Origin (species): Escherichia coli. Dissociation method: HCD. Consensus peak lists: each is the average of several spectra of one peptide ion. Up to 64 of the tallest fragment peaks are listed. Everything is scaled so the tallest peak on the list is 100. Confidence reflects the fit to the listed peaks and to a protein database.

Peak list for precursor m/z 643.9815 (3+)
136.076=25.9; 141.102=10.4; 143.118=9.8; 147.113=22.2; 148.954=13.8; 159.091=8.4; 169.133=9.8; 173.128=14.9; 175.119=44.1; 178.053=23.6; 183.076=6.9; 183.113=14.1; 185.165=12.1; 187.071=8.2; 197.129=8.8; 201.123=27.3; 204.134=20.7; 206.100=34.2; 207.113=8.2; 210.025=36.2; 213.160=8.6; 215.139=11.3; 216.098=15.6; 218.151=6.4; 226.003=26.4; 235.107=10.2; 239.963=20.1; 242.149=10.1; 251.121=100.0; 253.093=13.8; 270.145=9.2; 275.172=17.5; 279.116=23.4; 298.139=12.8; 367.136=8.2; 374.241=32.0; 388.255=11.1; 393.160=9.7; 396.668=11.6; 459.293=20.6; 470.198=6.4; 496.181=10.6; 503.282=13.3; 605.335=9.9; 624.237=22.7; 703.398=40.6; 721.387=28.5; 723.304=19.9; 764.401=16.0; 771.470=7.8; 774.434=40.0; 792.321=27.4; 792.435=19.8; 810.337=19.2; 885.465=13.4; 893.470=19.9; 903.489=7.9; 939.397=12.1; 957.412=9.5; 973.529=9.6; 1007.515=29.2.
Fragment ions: y1 147.113; y2 204.134; b2 253.093; b3 367.136; y4 374.241; b7-H2O²⁺ 396.668; b8-H2O²⁺ 470.198; b4 496.181; y5 503.282; b5 624.237; y7 703.398; b6 723.304; y8 774.434; b7-H2O 792.321; b7 810.337; y9-NH3 885.465; b8-H2O 939.397; b8 957.412; y10 973.529
Proposed sequence: DHNEQVSFAQAVTQ(+0.98)GLGK, probability 0.99
Modified residues: deamidation on Q14
Chemical formula: C82H128N24O30
Intensity explained: 31%
Backbone bonds with an ion: 13 of 17